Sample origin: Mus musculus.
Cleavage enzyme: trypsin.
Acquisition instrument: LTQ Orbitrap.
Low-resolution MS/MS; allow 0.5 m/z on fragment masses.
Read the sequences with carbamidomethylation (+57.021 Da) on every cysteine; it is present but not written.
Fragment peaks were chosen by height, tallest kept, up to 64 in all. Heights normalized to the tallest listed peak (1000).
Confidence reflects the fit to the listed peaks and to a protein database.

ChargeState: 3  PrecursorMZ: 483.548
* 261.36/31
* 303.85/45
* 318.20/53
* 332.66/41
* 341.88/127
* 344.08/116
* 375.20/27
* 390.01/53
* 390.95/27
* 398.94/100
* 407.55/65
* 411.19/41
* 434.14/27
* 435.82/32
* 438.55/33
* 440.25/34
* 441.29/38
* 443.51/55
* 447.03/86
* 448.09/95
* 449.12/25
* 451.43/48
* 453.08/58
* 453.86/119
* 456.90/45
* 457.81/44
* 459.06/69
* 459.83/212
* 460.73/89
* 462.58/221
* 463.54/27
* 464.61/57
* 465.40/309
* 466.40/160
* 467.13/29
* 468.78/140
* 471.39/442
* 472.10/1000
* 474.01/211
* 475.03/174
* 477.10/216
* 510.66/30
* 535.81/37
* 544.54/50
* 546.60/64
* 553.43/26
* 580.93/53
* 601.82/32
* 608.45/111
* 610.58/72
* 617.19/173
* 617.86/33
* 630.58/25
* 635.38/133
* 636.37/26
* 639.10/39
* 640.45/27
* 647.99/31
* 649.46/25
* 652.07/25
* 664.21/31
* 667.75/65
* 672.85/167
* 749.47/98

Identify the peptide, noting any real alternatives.
1. NTEHSMNYQYR(+6) (0.99)

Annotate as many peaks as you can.
344.08 y2, 472.10 y3, 635.38 y4, 749.47 y5, 608.45 y9-H2O²⁺, 617.19 y9²⁺ or y4-H2O, 636.37 y4 isotope

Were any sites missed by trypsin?
No, none.

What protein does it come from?
Interleukin enhancer-binding factor 3 (Ilf3, Q9Z1X4), residues 888 to 898.

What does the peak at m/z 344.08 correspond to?
The identity of the m/z 344.08 peak is y2: the last 2 residues (YR), charge 1+.